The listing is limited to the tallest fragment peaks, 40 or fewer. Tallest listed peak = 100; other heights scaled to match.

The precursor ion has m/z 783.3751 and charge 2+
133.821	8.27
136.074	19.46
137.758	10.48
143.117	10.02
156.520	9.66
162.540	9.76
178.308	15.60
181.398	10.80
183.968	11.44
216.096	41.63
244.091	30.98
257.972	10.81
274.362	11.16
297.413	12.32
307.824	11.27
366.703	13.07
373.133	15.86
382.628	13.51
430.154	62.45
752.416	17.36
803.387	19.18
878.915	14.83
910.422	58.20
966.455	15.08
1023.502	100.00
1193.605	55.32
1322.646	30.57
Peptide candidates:
#1 (+57.02)-DAEGILEDLQSYR 35%
#2 other 65%
Measured neutral mass: 1564.736 Da
Identified fragments: 136.07 = imm(Y), 216.10 = a2, 244.09 = b2, 373.13 = b3, 430.15 = b4, 910.42 = y7, 1023.50 = y8, 1193.61 = y10, 1322.65 = y11

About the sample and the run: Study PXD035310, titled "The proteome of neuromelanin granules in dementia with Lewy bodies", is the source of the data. Sample origin: Homo sapiens. Protein digestion was performed with trypsin. The fragmentation method was HCD, and the measurements were made on Orbitrap Fusion Lumos.